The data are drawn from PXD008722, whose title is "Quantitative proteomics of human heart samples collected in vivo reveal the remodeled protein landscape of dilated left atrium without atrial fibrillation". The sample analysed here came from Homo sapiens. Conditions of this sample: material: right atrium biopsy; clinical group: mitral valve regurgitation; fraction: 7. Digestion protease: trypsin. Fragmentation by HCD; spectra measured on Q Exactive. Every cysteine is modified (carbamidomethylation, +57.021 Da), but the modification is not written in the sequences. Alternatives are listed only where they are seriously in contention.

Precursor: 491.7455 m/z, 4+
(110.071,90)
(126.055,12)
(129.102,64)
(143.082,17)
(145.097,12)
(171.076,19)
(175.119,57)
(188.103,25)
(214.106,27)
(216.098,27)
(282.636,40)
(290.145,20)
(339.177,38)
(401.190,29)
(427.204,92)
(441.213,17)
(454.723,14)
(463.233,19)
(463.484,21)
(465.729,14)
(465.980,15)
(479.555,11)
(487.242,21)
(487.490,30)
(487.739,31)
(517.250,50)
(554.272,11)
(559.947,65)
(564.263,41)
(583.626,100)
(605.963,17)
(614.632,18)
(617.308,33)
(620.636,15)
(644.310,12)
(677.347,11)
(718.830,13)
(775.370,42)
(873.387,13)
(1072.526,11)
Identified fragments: {"y_1": 175.12, "y_2": 290.15, "y_3": 427.20, "y_3++": 214.11, "y_4": 564.26, "y_4++": 282.64, "y_5": 677.35, "y_5++": 339.18, "y_10+++": 441.21, "y_11++": 718.83, "y_11+++": 479.56, "y_12++": 775.37, "y_12+++": 517.25, "y_13+++": 559.95, "y_14+++": 583.63, "y_15+++": 617.31, "y_15++++": 463.23, "b_2": 216.10, "b_11++": 644.31, "a_2": 188.10, "p-H2O++++": 487.24, "p-NH3++++": 487.49, "imm. H": 110.07, "y_15++++ isotope": 463.48, "p-NH3++++ isotope": 487.74}
Sequence: NTAKLDRETEELHHDR (99%)
PTMs: none; Formula: C80H130N28O30; Monoisotopic mass: 1962.9508 Da; Intensity explained: 77%; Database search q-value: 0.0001; Source protein: Endothelial differentiation-related factor 1 (EDF1, O60869); Position in protein: 57-72; Organism: Homo sapiens; Observed mass: 1962.953 Da